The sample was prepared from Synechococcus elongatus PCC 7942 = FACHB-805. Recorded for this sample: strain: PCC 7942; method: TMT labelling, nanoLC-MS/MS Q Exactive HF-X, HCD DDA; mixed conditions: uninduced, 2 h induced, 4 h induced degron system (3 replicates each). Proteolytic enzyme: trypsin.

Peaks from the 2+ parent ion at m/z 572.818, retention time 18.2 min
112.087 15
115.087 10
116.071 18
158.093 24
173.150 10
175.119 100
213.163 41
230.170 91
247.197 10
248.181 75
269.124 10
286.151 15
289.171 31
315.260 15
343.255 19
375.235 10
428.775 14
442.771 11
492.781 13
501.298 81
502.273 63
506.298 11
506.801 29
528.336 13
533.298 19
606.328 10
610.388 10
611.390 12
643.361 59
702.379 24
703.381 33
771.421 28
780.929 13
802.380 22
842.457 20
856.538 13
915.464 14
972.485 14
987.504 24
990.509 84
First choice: [TMT6plex]-LGQDQAQR
Estimated confidence: confident, 99%
Modified residues: a TMT 6/10/11-plex tag on the N-terminus
Chemical formula: C44[13C]4H82N15[15N]O16
Monoisotopic mass: 1143.6199 Da
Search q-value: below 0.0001
Neutral mass: 1143.621 Da
Order not fixed by the main ion series: G2-Q3
Identified fragments:
ion	m/z
y1	175.119
y4	502.273
y7	802.380
b1	343.255
b3	528.336
b4	643.361
b5	771.421
b6	842.457
y1-NH3	158.093
y2-NH3	286.151
a1	315.260
imm(R-NH3)	112.087
cleaved tag	230.170